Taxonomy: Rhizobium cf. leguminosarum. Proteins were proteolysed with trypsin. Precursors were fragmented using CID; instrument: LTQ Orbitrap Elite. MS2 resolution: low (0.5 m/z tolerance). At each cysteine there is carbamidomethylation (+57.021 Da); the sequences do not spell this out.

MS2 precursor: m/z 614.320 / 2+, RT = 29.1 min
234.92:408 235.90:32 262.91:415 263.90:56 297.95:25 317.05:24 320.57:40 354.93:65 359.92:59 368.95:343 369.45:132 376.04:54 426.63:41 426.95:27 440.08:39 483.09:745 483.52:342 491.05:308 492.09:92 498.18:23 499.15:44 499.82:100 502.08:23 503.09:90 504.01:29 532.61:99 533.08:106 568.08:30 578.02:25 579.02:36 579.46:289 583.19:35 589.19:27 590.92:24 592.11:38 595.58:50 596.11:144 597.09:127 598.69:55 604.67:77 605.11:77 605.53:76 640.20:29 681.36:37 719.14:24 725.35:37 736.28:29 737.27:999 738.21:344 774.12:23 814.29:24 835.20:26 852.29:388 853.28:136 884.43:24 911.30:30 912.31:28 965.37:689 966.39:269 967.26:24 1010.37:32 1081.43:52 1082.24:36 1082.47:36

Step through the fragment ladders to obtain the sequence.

Precursor m/z 614.320 at 2+ works out to 1226.625 Da neutral mass.

y series (read from the C-terminus; start 19.018, water plus a proton):
y? 317.05: +298.03 = a gap, left open
y? 503.09: +186.04 = a gap consistent with W, or A + D, or E + G, or S + V
y? 640.20: +137.11 = H
y? 737.27: +97.07 = P
y? 852.29: +115.02 = D
y? 965.37: +113.08 = L/I
Gap between the last y ion and the whole peptide (MH+): 262.26 = a gap consistent with D + F, or D + M(+15.99), or M + M, or V + Y

b ions in order from the N-terminus, measured from a proton (1.007):
b2 262.91: +261.90 = a gap consistent with D + F, or D + M(+15.99), or M + M, or V + Y
b3 376.04: +113.13 = L/I
b4 491.05: +115.01 = D
b6 725.35: +234.30 = a gap consistent with A + Y, or F + S, or H + P, or M(+15.99) + S
b? 911.30: +185.95 = a gap consistent with W, or A + D, or E + G, or S + V
b? 1010.37: +99.07 = V
b? 1081.43: +71.06 = A
Subtracting water and the last b ion from MH+: 128.19 = K/Q

Partial sequence: [261.90]LDPH[185.95]VA(K/Q). Mass does not tell L from I, so L stands for either.

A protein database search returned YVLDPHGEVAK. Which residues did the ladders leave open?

YV weighs 262.132, for the gap of 261.90.
GE weighs 186.064, for the gap of 185.95.
The whole peptide comes to 1226.630 Da, against 1226.625 measured.

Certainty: 99%
Identified fragments: a2 = 234.92 | b2 = 262.91 | y3 = 317.05 | y6++ = 320.57 | y7++ = 368.95 | b3 = 376.04 | y8++ = 426.63 | y9++ = 483.09 | b4 = 491.05 | b4 isotope = 492.09 | y5 = 503.09 | y5 isotope = 504.01 | y10++ = 533.08 | y6 = 640.20 | b6 = 725.35 | y7 = 737.27 | y7 isotope = 738.21 | y8-NH3 = 835.20 | y8 = 852.29 | y8 isotope = 853.28 | b8 = 911.30 | y9 = 965.37 | y9 isotope = 966.39 | b9 = 1010.37 | b10 = 1081.43 | b10 isotope = 1082.24